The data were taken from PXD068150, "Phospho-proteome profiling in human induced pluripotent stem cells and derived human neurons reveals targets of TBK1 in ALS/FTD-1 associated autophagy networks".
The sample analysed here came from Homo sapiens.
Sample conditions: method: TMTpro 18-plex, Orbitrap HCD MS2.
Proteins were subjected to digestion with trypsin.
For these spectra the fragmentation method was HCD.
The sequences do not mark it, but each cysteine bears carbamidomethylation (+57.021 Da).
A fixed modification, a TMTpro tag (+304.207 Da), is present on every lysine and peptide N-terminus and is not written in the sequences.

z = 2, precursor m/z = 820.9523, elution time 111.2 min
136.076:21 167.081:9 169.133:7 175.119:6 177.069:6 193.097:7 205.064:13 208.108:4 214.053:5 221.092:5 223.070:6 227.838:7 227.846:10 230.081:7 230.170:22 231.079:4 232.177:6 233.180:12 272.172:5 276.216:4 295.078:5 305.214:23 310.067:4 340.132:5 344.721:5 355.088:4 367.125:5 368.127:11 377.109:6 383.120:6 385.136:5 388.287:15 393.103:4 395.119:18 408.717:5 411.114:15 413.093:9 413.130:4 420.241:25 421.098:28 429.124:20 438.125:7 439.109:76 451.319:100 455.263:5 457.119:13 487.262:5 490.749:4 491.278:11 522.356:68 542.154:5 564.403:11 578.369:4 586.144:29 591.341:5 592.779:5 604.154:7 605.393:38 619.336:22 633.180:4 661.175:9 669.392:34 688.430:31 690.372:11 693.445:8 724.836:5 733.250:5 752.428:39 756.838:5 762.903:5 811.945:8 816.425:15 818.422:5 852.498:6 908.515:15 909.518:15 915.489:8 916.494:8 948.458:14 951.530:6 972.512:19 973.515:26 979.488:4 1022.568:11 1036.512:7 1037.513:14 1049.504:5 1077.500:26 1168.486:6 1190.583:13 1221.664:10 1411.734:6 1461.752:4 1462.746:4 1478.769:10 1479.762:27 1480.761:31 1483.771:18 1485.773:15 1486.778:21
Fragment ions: y1 (451.319); b7 (1077.500); b1 (420.241); cleaved tag (305.214); b3 (619.336); b6 (948.458); b8 (1190.583); b4 (690.372); y2 (564.403); b2 (491.278); y6 (1022.568); y8 (1221.664); y3 (693.445); precursor-H2O++ (811.945); y5 (951.530); a7 (1049.504); a3 (591.341)
Rank 1: DAQAEEEIK (99%)
Mods: only the fixed ones
Monoisotopic mass: 1639.8914 Da
Precursor error: -0.8 ppm
Backbone bonds with an ion: 7 of 8
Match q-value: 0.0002
Observed mass: 1639.890 Da